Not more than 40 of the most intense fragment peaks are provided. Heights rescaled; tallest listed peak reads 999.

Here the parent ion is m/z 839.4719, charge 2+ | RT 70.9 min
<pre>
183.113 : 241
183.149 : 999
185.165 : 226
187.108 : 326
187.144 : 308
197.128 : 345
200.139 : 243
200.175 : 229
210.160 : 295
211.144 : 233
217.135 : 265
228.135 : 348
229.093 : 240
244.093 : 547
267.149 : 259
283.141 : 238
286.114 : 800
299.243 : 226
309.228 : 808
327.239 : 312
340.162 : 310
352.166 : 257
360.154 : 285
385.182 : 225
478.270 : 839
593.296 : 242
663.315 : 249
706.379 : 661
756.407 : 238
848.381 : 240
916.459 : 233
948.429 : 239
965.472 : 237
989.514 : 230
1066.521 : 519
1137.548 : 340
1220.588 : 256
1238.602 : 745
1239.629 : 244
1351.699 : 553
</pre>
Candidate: KVVITATQMLDSMIK
Chance of being right: 0.99
Mods: none
Formula: C73H132N18O22S2
Share of listed intensity explained: 44%
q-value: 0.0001
Neutral mass: 1676.929 Da
Residues whose order the peaks leave open: K1-V3, Q8-M9, S12-K15
Assignments:
<pre>
183.113 : 241 ?
183.149 : 999 ?
185.165 : 226 ?
187.108 : 326 ?
187.144 : 308 ?
197.128 : 345 ?
200.139 : 243 ?
200.175 : 229 a2
210.160 : 295 b2-H2O
211.144 : 233 b2-NH3
217.135 : 265 ?
228.135 : 348 ?
229.093 : 240 ?
244.093 : 547 ?
267.149 : 259 ?
283.141 : 238 ?
286.114 : 800 ?
299.243 : 226 a3
309.228 : 808 b3-H2O
327.239 : 312 b3
340.162 : 310 ?
352.166 : 257 ?
360.154 : 285 ?
385.182 : 225 ?
478.270 : 839 y4
593.296 : 242 y5
663.315 : 249 ?
706.379 : 661 y6
756.407 : 238 ?
848.381 : 240 ?
916.459 : 233 ?
948.429 : 239 ?
965.472 : 237 y8
989.514 : 230 ?
1066.521 : 519 y9
1137.548 : 340 y10
1220.588 : 256 y11-H2O
1238.602 : 745 y11
1239.629 : 244 ?
1351.699 : 553 y12
</pre>
Probable second peptide in the scan: NGGGVILTITSMAAENK, charge 2, m/z 838.44; its peaks: 229.093 -> b3; 286.114 -> b4; 385.182 -> b5; 663.315 -> y6

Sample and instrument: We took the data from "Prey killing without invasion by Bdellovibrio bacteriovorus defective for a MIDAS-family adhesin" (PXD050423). Recorded for this sample: organism: Escherichia coli prey with Bdellovibrio bacteriovorus predator; strain: B. bacteriovorus HD100 Δbd0875 on E. coli S17-1; material: empty bdelloplasts enriched by Percoll gradient; genotype: predator deletion of bd0875 (MIDAS adhesin). The digest was prepared with trypsin. Peptides were fragmented with HCD and the spectra were recorded on Q Exactive.